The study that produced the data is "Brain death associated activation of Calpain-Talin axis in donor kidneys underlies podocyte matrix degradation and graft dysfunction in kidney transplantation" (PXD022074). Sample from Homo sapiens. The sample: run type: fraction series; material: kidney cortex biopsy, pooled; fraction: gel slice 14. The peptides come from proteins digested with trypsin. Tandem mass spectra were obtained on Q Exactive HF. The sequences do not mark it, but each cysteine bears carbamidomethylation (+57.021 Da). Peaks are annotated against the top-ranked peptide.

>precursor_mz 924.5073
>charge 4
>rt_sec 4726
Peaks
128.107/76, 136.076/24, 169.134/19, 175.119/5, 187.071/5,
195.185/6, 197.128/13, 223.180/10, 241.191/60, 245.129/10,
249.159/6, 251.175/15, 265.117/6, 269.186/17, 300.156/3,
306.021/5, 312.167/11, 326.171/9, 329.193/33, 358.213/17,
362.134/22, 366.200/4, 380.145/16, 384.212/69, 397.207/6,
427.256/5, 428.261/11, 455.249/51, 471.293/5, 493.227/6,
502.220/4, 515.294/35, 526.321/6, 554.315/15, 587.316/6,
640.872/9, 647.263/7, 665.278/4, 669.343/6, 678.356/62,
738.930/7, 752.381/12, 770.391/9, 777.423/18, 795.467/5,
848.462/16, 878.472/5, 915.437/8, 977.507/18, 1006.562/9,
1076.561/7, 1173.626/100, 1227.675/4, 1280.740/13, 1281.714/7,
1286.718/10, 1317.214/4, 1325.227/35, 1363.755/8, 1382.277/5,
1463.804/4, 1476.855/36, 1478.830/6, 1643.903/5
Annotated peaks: 128.107 is a1 | 136.076 is Imm-Y | 169.134 is internal-PV-CO | 175.119 is y1 | 187.071 is internal-DA | 197.128 is internal-PV | 241.191 is a2 | 245.129 is internal-PF | 251.175 is b2-H2O | 265.117 is internal-TY | 269.186 is b2 | 300.156 is internal-LDA | 312.167 is y3-NH3 | 326.171 is internal-PVE | 329.193 is y3 | 358.213 is internal-PFL | 362.134 is internal-DTY-H2O | 366.200 is b3-H2O | 380.145 is internal-DTY | 384.212 is b3 | 397.207 is internal-PVEA | 427.256 is a4 | 428.261 is y4 | 455.249 is b4 | 471.293 is internal-PFLL | 493.227 is internal-DTYI | 515.294 is y5 | 526.321 is a5 | 554.315 is b5 | 587.316 is y11²⁺ | 669.343 is b6 | 678.356 is y6 | 752.381 is b7-H2O | 770.391 is b7 | 777.423 is y7 | 848.462 is y8 | 915.437 is b8-H2O | 977.507 is y9 | 1006.562 is b27³⁺ | 1173.626 is y11 | 1286.718 is y12 | 1643.903 is y15
Proposed sequence: [Acetyl]-LLDAVDTYIPVPARDLEKPFLLPVEAVYSVPGR 0.90
PTMs: acetylation on the N-terminus
Elemental formula: C173H272N40O49
Precursor error: -0.6 ppm
Matched intensity: 81%
Backbone bonds with an ion: 17 of 32
Protein match: Elongation factor Tu, mitochondrial (TUFM, P49411)
Protein's organism: Homo sapiens
Order not shown by the fragments: L1-L2, Y8-K18, P19-L21, P23-V24, P31-G32